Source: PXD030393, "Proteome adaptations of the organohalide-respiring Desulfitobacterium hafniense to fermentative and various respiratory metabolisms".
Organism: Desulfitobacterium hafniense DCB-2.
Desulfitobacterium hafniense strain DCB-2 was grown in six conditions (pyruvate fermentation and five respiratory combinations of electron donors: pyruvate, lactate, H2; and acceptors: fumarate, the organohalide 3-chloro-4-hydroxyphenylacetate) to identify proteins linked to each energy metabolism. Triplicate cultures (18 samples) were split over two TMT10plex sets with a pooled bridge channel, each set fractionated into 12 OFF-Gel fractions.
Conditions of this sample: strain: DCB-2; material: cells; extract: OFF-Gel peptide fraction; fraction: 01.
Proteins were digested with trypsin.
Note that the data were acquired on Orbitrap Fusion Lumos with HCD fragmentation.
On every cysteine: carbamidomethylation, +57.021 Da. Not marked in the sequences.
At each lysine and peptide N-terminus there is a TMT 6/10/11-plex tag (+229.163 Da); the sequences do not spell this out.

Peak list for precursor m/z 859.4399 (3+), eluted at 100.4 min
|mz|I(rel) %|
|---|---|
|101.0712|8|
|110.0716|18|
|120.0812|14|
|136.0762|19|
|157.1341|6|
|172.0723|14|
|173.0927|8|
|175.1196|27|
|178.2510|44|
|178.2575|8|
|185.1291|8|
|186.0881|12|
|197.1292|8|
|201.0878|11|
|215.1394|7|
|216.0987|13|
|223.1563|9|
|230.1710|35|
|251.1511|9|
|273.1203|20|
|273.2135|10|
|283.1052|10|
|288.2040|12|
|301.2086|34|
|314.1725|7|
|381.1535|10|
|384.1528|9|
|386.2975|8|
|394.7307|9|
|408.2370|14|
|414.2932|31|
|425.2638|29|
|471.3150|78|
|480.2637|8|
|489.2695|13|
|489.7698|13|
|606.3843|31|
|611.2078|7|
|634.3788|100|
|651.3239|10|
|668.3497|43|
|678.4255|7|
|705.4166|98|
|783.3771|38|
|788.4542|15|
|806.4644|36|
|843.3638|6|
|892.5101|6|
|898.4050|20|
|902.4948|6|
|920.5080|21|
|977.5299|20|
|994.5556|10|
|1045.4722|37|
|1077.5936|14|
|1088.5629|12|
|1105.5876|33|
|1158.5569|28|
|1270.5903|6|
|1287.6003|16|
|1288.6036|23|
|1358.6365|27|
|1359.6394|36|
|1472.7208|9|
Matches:
#1 ALGYATNGQIAELFDDNEHIR: near certain, 99%
Mods: only the fixed ones
Precursor error: +4.2 ppm
Intensity explained: 87%
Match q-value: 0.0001
Neutral mass: 2575.298 Da
Residues whose order the peaks leave open: N17-E18
Assigned peaks: 175.12 [y1 +R], 288.20 [y2 +I], 425.26 [y3 +H], 668.35 [y5 +NE], 783.38 [y6 +D], 898.41 [y7 +D], 1045.47 [y8 +F], 1158.56 [y9 +L], 1287.60 [y10 +E], 1358.64 [y11 +A], 301.21 [b1 +A], 414.29 [b2 +L], 471.32 [b3 +G], 634.38 [b4 +Y], 705.42 [b5 +A], 806.46 [b6 +T], 920.51 [b7 +N], 977.53 [b8 +G], 1105.59 [b9 +Q], 408.24 [y3-NH3], 651.32 [y5-NH3], 788.45 [b6-H2O], 902.49 [b7-H2O], 1088.56 [b9-NH3], 273.21 [a1], 386.30 [a2], 606.38 [a4], 892.51 [a7], 1077.59 [a9], 157.13 [int(IA-CO)], 172.07 [int(NG)], 173.09 [int(AT)], 185.13 [int(IA)], 186.09 [int(GQ)], 201.09 [int(AE)], 216.10 [int(TN)], 223.16 [int(HI-CO)], 251.15 [int(HI)], 273.12 [int(TNG)], 314.17 [int(IAE)], 381.15 [int(NEH)], 101.07 [imm(Q)], 110.07 [imm(H)], 120.08 [imm(F)], 136.08 [imm(Y)], 230.17 [cleaved tag], 1288.60 [y10 isotope], 1359.64 [y11 isotope]